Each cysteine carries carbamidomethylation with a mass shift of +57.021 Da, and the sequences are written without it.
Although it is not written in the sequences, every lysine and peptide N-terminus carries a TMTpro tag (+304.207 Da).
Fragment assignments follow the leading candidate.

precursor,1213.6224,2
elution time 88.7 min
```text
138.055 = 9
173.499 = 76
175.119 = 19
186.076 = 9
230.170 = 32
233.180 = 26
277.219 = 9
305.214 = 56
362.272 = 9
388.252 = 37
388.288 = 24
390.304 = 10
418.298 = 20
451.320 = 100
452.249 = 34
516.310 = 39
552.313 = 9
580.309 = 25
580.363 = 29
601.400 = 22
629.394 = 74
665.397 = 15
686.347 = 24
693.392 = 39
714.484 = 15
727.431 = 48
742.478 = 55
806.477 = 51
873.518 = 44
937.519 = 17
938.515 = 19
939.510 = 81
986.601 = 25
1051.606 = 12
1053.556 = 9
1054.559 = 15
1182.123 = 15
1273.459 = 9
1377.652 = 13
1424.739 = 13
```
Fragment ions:
| m/z | ion |
|---|---|
| 451.320 | y1 |
| 580.363 | y2 |
| 727.431 | y3 |
| 939.510 | y5 |
| 1053.556 | y6 |
| 452.249 | b1 |
| 580.309 | b2 |
| 693.392 | b3 |
| 806.477 | b4 |
| 937.519 | b5 |
| 516.310 | b2-CH4SO |
| 629.394 | b3-CH4SO |
| 742.478 | b4-CH4SO |
| 873.518 | b5-CH4SO |
| 986.601 | b6-CH4SO |
| 552.313 | a2 |
| 665.397 | a3 |
| 305.214 | cleaved tag |
| 938.515 | b5 isotope |
Top hit: M(ox)QLIMLCYNPDFEK, 99%
Modified residues: oxidation on M1; Bond coverage: 10 of 13; Residues the ladder does not order: L6-Y8, P10-D11

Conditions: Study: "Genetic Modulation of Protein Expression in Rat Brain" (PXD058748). Taxonomy: Rattus norvegicus. Sample conditions: material: whole brain. The protease here was trypsin. Spectra were recorded on Orbitrap Fusion using HCD fragmentation.